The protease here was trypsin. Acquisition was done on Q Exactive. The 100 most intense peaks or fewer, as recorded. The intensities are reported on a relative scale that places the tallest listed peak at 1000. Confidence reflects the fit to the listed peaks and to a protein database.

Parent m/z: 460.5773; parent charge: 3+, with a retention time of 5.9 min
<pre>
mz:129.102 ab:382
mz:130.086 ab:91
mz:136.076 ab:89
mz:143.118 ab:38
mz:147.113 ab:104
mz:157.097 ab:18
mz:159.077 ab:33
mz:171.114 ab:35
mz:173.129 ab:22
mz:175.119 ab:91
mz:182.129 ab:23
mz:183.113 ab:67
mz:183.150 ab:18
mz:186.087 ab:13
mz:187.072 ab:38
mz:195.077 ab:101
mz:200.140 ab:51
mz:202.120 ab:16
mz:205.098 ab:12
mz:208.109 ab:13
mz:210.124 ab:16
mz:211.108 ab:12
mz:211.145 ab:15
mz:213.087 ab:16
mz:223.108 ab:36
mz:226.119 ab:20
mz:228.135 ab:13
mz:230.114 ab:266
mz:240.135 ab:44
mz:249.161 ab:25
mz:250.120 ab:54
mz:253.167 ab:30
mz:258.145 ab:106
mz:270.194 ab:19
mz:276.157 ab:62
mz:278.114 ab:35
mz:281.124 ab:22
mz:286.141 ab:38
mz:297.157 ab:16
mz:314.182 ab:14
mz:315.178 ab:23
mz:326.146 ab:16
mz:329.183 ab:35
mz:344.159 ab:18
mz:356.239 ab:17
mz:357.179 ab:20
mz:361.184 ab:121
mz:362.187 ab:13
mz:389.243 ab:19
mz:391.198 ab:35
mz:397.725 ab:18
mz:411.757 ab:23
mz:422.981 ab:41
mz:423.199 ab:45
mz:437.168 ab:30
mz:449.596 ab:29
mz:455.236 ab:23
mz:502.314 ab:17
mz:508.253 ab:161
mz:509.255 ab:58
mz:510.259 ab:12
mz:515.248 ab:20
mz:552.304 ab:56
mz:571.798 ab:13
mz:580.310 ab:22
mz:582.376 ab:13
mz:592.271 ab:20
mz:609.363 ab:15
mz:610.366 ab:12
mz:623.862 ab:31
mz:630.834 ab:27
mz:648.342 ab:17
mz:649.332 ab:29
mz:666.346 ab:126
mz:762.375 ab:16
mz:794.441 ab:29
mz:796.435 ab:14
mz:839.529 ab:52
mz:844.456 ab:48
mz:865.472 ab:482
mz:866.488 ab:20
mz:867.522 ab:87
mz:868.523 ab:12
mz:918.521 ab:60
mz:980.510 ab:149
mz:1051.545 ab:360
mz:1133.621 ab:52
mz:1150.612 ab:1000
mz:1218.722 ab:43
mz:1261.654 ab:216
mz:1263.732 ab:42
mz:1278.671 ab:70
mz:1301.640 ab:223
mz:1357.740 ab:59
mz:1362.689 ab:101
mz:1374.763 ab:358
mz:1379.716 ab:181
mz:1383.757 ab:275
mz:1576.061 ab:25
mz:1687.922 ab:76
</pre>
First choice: TQVADAKNYIEK, probability 0.99
Molecular formula: C60H98N16O21 | Calculated monoisotopic mass: 1378.7092 Da | Mass error: +0.6 ppm | Matched intensity: 59% | Backbone bonds with an ion: 11 of 11 | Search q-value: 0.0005 | Stretches of unproven order: none
Assignments: 147.113 [y1 +K], 276.157 [y2 +E], 389.243 [y3 +I], 552.304 [y4 +Y], 666.346 [y5 +N], 794.441 [y6 +K], 397.725 [y6²⁺], 865.472 [y7 +A], 980.510 [y8 +D], 1051.545 [y9 +A], 1150.612 [y10 +V], 1278.671 [y11 +Q], 230.114 [b2 +TQ], 329.183 [b3 +V], 515.248 [b5 +AD], 129.102 [y1-H2O], 130.086 [y1-NH3], 258.145 [y2-H2O], 648.342 [y5-H2O], 1261.654 [y11-NH3], 630.834 [y11-H2O²⁺], 213.087 [b2-NH3], 202.120 [a2], 1379.716 [precursor], 143.118 [int(VA-CO)], 159.077 [int(AD-CO)], 171.114 [int(VA)], 187.072 [int(AD)], 200.140 [int(AK)], 228.135 [int(QV)], 250.120 [int(NY-CO)], 278.114 [int(NY)], 286.141 [int(VAD)], 314.182 [int(AKN)], 357.179 [int(VADA)], 391.198 [int(NYI)], 136.076 [Imm-Y]